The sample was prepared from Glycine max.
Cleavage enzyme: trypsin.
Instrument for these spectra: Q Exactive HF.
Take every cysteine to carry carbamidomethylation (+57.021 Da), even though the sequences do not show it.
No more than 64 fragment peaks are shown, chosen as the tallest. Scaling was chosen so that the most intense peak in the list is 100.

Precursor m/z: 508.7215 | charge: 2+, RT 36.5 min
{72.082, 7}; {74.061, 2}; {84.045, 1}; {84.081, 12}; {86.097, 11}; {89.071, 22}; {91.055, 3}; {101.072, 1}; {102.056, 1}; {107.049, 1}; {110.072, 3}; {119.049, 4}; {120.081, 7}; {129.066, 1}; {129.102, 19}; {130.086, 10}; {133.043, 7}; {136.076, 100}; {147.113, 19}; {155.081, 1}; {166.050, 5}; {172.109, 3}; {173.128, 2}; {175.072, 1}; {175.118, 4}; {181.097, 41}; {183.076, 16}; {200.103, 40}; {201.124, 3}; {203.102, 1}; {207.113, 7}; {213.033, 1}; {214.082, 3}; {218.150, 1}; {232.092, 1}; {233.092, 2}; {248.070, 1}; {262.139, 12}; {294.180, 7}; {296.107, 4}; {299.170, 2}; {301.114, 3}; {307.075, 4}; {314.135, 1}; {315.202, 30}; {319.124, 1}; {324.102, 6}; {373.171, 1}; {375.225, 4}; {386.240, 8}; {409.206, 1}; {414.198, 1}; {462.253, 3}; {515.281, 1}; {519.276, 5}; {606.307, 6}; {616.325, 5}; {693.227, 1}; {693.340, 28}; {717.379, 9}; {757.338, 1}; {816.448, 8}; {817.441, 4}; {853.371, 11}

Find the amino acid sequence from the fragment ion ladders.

The precursor at m/z 508.7215 with charge 2+ has a neutral mass of 1015.428 Da.

y series, C-terminal residue first, counted from water plus a proton (19.018):
y1 147.113: +128.095 = K
y2 262.139: +115.026 = D
y3 375.225: +113.086 = L/I
y4 462.253: +87.028 = S
y5 519.276: +57.023 = G
y6 606.307: +87.031 = S
y7 693.340: +87.033 = S
y8 853.371: +160.031 = C(+57.02)
Difference between MH+ and the last y ion: 163.06 = Y

Assigned peptide YCSSGSLDK, theoretical mass 1015.428 Da. These steps cannot tell L from I.

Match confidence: 0.99
Assignments:
- immonium K-NH3, 84.081
- immonium L/I, 86.097
- y1-H2O+, 129.102
- y1-NH3+, 130.086
- immonium C(cam), 133.043
- immonium Y, 136.076
- y1+, 147.113
- int. SL-CO, 173.128
- int. SS, 175.072
- int. SL, 201.124
- int. SSG-H2O, 214.082
- int. SSG, 232.092
- int. CS, 248.070
- y2+, 262.139
- a2+, 296.107
- int. SSGS, 319.124
- b2+, 324.102
- int. GSLD, 373.171
- y3+, 375.225
- y4+, 462.253
- y5+, 519.276
- y6+, 606.307
- y7+, 693.340
- y8+, 853.371
Apparently also in the isolation window: AQVTTEAPAK (2+), giving b2+ 200.103, y2+ 218.150, b3+ 299.170, y3+ 315.202, y4+ 386.240, y5+ 515.281, y6+ 616.325, y7+ 717.379, y8+ 816.448